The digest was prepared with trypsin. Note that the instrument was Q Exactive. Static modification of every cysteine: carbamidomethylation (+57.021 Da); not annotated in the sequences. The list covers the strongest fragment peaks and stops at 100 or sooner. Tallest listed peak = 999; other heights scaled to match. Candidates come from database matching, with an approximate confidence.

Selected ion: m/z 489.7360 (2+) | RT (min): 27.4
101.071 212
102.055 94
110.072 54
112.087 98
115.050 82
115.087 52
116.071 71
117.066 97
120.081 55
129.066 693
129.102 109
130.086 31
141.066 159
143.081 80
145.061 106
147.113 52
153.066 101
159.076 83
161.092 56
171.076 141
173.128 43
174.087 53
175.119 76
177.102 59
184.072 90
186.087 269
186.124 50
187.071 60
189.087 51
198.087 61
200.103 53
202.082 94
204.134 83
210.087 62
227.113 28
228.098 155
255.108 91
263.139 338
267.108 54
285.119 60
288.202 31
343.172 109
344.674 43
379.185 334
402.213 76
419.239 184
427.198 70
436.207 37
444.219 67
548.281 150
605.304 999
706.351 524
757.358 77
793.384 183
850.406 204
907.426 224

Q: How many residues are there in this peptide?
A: 10 residues in total.

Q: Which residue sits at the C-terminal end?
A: Phenylalanine [F].

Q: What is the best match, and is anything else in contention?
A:
1) AGGSTGERPF - secure, 99%

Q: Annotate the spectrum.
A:
* 263.139 = y(2)
* 419.239 = y(3)
* 548.281 = y(4)
* 605.304 = y(5)
* 706.351 = y(6)
* 793.384 = y(7)
* 850.406 = y(8)
* 907.426 = y(9)
* 129.066 = b(2)
* 186.087 = b(3)
* 402.213 = y(3)-NH3
* 344.674 = y(6)-H2O++
* 255.108 = b(4)-H2O
* 101.071 = a(2)
* 115.050 = GG internal
* 117.066 = GS-CO internal
* 141.066 = TG-H2O internal
* 145.061 = GS internal
* 159.076 = TG internal
* 161.092 = ST-CO internal
* 171.076 = ST-H2O internal
* 184.072 = GGS-H2O internal
* 187.071 = GE internal
* 189.087 = ST internal
* 202.082 = GGS internal
* 343.172 = GER internal
* 444.219 = TGER internal
* 102.055 = imm. E
* 112.087 = imm. R-NH3
* 120.081 = imm. F

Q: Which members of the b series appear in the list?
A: b2 and b3.

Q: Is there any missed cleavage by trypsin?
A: None were missed.

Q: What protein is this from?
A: Cytochrome b559 subunit alpha (psbE, Q8KPP3), residues 2 to 11.